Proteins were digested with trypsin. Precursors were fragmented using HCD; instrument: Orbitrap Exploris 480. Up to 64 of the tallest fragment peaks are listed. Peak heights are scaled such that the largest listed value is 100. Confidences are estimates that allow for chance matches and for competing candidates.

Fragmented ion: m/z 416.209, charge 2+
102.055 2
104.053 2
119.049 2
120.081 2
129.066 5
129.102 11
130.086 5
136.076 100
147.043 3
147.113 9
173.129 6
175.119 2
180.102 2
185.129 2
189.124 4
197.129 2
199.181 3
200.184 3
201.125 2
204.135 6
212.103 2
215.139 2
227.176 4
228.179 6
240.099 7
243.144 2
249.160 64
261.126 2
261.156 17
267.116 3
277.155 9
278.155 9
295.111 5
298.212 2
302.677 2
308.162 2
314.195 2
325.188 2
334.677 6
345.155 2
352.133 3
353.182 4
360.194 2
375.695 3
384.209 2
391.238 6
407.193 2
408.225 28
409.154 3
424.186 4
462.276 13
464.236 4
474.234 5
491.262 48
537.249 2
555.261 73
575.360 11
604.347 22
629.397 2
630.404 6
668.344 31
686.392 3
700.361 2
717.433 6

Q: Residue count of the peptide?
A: Length: 7 residues.

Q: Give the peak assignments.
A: 147.113 (y1 +K); 204.135 (y2 +G); 261.156 (y3 +G); 408.225 (y4 +F); 555.261 (y5 +M(ox)); 668.344 (y6 +I); 334.677 (y6(2+)); 277.155 (b2 +YI); 424.186 (b3 +M(ox)); 129.102 (y1-H2O); 130.086 (y1-NH3); 243.144 (y3-H2O); 491.262 (y5-CH4SO); 604.347 (y6-CH4SO); 302.677 (y6-CH4SO(2+)); 360.194 (b3-CH4SO); 249.160 (a2); 384.209 (precursor-CH4SO(2+)); 261.126 (int. IM(ox)); 267.116 (int. M(ox)F-CO); 295.111 (int. M(ox)F); 352.133 (int. M(ox)FG); 409.154 (int. M(ox)FGG); 104.053 (imm M); 120.081 (imm F); 136.076 (imm Y)

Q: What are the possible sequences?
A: YIM(ox)FGGK, high

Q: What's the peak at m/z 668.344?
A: For m/z 668.344, the assignment is y6: the last 6 residues (IMFGGK), charge 1+.

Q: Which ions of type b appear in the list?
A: b2 and b3.

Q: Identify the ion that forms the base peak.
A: The peak at m/z 136.076 belongs to imm Y, i.e. the immonium ion of tyrosine.